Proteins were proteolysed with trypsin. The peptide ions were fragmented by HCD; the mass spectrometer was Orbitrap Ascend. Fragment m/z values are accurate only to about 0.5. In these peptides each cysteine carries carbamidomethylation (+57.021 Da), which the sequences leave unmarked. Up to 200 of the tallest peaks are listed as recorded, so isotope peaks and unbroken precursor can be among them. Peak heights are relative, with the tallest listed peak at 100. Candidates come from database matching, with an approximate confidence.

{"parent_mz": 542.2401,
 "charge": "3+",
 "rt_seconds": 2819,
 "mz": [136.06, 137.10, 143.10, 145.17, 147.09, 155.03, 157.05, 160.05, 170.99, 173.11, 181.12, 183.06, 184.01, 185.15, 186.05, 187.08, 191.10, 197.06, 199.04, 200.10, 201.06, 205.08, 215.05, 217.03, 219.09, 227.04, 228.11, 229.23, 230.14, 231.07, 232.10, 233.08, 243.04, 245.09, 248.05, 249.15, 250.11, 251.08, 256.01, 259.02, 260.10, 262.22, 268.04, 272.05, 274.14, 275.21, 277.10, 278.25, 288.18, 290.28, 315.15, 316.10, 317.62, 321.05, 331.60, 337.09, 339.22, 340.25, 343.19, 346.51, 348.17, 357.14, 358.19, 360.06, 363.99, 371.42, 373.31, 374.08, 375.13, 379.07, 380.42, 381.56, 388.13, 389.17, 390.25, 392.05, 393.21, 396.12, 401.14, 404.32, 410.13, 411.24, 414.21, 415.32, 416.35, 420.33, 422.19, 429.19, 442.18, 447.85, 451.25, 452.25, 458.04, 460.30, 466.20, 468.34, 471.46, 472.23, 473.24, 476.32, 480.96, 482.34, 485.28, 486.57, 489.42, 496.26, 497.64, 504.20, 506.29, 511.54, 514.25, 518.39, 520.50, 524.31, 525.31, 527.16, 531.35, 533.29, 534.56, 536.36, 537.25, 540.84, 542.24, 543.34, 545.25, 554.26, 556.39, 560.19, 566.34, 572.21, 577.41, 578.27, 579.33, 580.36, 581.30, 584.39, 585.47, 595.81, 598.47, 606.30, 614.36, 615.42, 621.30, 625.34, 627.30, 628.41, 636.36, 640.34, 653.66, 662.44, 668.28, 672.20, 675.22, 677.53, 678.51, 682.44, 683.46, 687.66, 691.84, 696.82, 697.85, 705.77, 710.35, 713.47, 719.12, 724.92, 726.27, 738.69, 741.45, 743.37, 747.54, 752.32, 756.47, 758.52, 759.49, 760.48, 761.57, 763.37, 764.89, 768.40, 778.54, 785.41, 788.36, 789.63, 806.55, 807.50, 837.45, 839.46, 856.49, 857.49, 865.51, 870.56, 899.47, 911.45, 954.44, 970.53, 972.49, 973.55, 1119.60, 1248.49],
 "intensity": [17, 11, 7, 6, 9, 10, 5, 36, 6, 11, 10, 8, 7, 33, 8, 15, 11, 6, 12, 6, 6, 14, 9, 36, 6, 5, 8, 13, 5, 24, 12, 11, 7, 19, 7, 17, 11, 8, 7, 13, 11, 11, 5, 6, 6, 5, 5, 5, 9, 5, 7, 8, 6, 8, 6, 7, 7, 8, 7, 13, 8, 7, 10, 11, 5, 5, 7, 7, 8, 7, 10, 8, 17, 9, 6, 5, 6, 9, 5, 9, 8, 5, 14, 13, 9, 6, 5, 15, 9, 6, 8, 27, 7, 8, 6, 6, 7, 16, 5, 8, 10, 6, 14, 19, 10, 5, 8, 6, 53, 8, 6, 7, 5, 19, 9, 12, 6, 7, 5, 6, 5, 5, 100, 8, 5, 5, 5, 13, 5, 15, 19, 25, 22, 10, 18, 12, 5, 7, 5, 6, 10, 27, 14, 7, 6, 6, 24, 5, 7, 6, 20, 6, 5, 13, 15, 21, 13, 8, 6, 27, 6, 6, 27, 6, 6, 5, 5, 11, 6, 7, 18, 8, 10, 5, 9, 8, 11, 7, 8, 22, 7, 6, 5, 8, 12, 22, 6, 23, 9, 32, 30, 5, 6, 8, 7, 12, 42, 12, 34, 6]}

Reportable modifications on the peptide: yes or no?
Yes, modified as follows: a heavy SILAC label on K12 and a heavy SILAC label on R13.

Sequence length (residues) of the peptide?
Residues: 13.

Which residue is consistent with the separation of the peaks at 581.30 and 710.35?
Observed difference: 129.05. Matching residue: glutamate (E). Residue mass: 129.04.

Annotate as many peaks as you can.
185.15 (y1), 452.25 (y3), 581.30 (y4), 710.35 (y5), 857.49 (y6), 972.49 (y7), 486.57 (y7++), 1119.60 (y8), 668.28 (y10++), 696.82 (y11++), 747.54 (y12++), 506.29 (b5), 768.40 (b7), 578.27 (b10-H2O++), 973.55 (y7 M+1)

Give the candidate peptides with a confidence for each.
MTGSEFDFEEMK(+8)R(+10)
ID confidence: secure
Other contenders: none found

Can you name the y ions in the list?
y1, y3, y4, y5, y6, y7, y8, y10, y11 and y12.

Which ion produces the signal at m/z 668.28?
The signal at m/z 668.28 is annotated y10++: the last 10 residues (SEFDFEEMKR), charge 2+.